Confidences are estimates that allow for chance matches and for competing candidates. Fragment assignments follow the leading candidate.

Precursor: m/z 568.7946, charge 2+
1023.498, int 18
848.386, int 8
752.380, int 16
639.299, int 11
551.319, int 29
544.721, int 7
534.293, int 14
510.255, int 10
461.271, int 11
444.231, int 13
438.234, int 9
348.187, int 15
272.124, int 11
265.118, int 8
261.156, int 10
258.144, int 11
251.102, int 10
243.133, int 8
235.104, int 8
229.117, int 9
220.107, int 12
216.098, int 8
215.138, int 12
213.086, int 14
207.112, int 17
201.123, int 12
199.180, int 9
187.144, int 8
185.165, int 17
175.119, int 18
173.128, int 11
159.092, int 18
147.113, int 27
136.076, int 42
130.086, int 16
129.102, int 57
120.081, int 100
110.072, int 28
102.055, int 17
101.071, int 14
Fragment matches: immonium E 102.055, y1-18 129.102, y1-17 130.086, immonium Y 136.076, y1 147.113, a2 201.123, b2 229.117, a3 258.144, internal-N[Deamidated]GV 272.124, y4 510.255, y5 639.299, y6 752.380, y9 1023.498
Top candidate: LN[Deamidated]GVIEAYEK, probability 99%
Modified residues: deamidation on N2
Chemical formula: C51H81N11O18
Monoisotopic mass: 1135.5761 Da
Precursor mass error: -1.3 ppm
Matched intensity: 37%
Cleavages seen: 6 of 9
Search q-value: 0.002

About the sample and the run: The sample was obtained from Drosophila melanogaster. The peptides result from digestion with trypsin. Note that the data were acquired on Q Exactive with HCD fragmentation.